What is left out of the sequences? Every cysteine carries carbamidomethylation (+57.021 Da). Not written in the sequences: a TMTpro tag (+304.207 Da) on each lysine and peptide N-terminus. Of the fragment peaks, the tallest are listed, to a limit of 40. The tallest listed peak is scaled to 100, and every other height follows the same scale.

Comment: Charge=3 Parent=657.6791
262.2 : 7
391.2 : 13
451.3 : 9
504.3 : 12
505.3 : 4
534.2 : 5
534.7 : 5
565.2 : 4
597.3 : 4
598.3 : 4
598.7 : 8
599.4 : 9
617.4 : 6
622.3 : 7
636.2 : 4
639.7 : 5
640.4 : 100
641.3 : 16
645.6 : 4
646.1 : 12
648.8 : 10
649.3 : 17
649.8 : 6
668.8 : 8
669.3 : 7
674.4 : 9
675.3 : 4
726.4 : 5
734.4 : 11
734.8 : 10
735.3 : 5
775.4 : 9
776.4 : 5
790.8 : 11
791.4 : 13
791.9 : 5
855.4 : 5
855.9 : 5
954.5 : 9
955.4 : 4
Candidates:
1. YEEIDLETGILESR, 99%
Modifications: only the fixed ones | Molecular formula: C80[13C]7H140N18[15N]2O31 | Monoisotopic mass: 1970.0169 Da | Mass error: -0.7 ppm | Matched intensity: 64% | Bond coverage: 9 of 13 | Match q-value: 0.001 | Protein: General transcription factor 3C polypeptide 1 (GTF3C1, Q12789) | Position in protein: 75-88 | Order taken from the database: Y1-E2, I4-D5, L6-E7, S13-R14
Peak labels: 640.4 = b8-H2O^2+, 649.3 = b8^2+, 391.2 = y3, 791.4 = b11^2+, 504.3 = y4, 734.4 = b10^2+, 674.4 = y6, 775.4 = y7, 954.5 = b5, 598.7 = b7^2+, 668.8 = b9-H2O^2+, 262.2 = y2, 617.4 = y5, 726.4 = b3, 776.4 = y7 isotope, 855.4 = b12^2+, 955.4 = b5 isotope, 675.3 = y6 isotope, 505.3 = y4 isotope, 597.3 = b2

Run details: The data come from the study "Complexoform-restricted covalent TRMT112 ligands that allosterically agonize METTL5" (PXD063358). This one is from Homo sapiens. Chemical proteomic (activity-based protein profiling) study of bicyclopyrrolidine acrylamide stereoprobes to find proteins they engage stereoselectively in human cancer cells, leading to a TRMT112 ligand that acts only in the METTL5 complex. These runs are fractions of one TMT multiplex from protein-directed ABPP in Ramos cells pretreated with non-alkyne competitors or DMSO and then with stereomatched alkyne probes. Ramos cells treated with competitors (50 µM, 3 h) then alkyne probes (10 µM, 1 h); lysate click-conjugated to biotin-azide, streptavidin-enriched, on-bead trypsin digest, TMT labelled, fractionated; C18 nanoLC, Orbitrap MS3-based TMT quantification. Sample details: strain: Ramos; material: cells; extract: streptavidin enrichment of probe-labelled proteins (protein-directed ABPP); method: TMT multiplex, MS3, Orbitrap; multiplexed conditions: DMSO or competitors FWG-1A, FWG-1B, FWG-2A, FWG-2B (50 µM, 3 h) followed by alkyne probes FWG-3A, FWG-3B, FWG-4A, FWG-4B (10 µM, 1 h); fraction: 04. Protein cleavage by trypsin. Fragmentation by CID. Fragment tolerance: 0.5 m/z.